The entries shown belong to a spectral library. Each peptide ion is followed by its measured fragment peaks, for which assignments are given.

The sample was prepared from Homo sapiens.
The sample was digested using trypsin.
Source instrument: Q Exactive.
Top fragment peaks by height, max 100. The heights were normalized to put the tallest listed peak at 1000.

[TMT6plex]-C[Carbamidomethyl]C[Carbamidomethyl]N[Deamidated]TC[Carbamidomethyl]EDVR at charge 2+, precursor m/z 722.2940
110.071;52
112.087;73 [immonium R-NH3]
113.070;28
114.102;18
115.086;77
116.016;19
116.070;64
120.080;43
133.043;58 [immonium C(cam)]
136.075;50
142.097;89
155.081;26
157.108;24 [y1-H2O]
158.092;169 [y1-NH3]
158.135;18
159.075;18
172.107;20
175.119;636 [y1]
175.156;37
176.159;109
181.060;18
187.107;34
188.159;143
199.070;27
211.009;18
215.113;21
215.138;19
216.097;20
226.118;18
230.076;19
230.170;677 [cleaved tag]
239.149;25
240.133;21
245.076;21
248.180;215
255.145;29
256.176;24 [y2-H2O]
257.160;118 [y2-NH3]
262.086;24
273.212;80
274.186;1000 [y2]
284.171;31
287.098;20
312.164;31
312.179;22
331.218;40
344.211;23
345.196;123
359.211;70
363.188;72
376.129;21
376.274;112
391.183;83
405.106;60 [internal C[Carbamidomethyl]ED]
417.236;19
459.239;54
474.239;41
489.285;19
490.286;20
490.319;51
506.154;18 [internal N[Deamidated]TC[Carbamidomethyl]E]
508.320;37
518.284;29
523.220;56
530.278;23
551.215;76
556.365;30
558.372;30
568.242;23
572.275;24
603.403;18
607.329;23
620.241;22
622.317;18
622.364;63
623.325;119
629.335;54
637.264;76 [a3]
658.393;152
665.257;130 [b3]
704.381;39
705.355;20
738.309;68 [a4]
748.296;25 [b4-H2O]
766.304;79 [b4]
814.375;22
898.343;31 [a5]
926.333;31 [b5]
969.471;18
970.477;31
1027.380;30 [a6]
1053.406;47
1055.381;31 [b6]
1098.410;18
1098.520;30
1153.377;29 [b7-NH3]
1170.402;147 [b7]
1269.433;21
1285.459;50
1286.452;87
Assignment confidence: high, 99%

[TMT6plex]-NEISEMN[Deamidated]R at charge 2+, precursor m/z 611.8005
112.087;130 [immonium R-NH3]
113.070;20
115.086;62
116.070;151
120.080;22
141.065;32
157.061;80
157.108;36 [y1-H2O]
158.055;54
158.086;19
158.092;223 [y1-NH3]
167.081;28
175.119;1000 [y1]
175.156;29
176.159;69
185.092;21
186.087;50
187.071;21
187.084;40
188.159;109
189.086;44 [internal SE-CO]
199.071;58 [internal SE-H2O]
201.123;19 [internal IS]
212.103;62
213.087;21
215.138;31
217.081;112 [internal SE]
219.079;22 [internal MN[Deamidated]-CO]
226.082;19
230.113;26
230.159;26
230.170;395 [cleaved tag]
231.097;28
233.095;33
238.082;24
243.079;39
244.092;43
247.074;50 [internal MN[Deamidated]]
247.196;40
248.180;27
255.108;79
273.119;195 [y2-NH3]
273.212;27
290.145;55 [y2]
294.146;19
298.102;29
312.154;66 [internal EIS-H2O]
315.129;65
316.127;62
316.217;70 [a1]
330.166;33 [internal EIS]
337.189;19
344.212;228 [b1]
345.196;32
348.122;22 [internal SEM]
357.176;32
358.106;24
376.275;52
385.191;20
386.149;20
401.217;19
404.159;93 [y3-NH3]
421.185;193 [y3]
445.260;237 [a2]
445.288;23
463.149;34 [internal SEMN[Deamidated]]
473.255;673 [b2]
515.194;22
533.201;27 [y4-NH3]
541.317;26
550.229;43 [y4]
558.345;69 [a3]
586.339;245 [b3]
602.797;19 [p-H2O(2+)]
603.287;22 [p-NH3(2+)]
619.250;27 [y5-H2O]
620.235;40 [y5-NH3]
637.260;110 [y5]
645.378;27 [a4]
655.359;126 [b4-H2O]
673.370;278 [b4]
733.315;23 [y6-NH3]
749.809;19
750.343;162 [y6]
756.405;23
757.396;19
774.417;144 [a5]
784.399;69 [b5-H2O]
785.385;31 [b5-NH3]
802.412;314 [b5]
803.404;23
861.376;33 [y7-H2O]
878.404;24
879.386;55 [y7]
933.450;24 [b6]
976.404;51
993.429;55
1047.442;140
1064.464;213
1065.465;471
Assignment confidence: high, 99%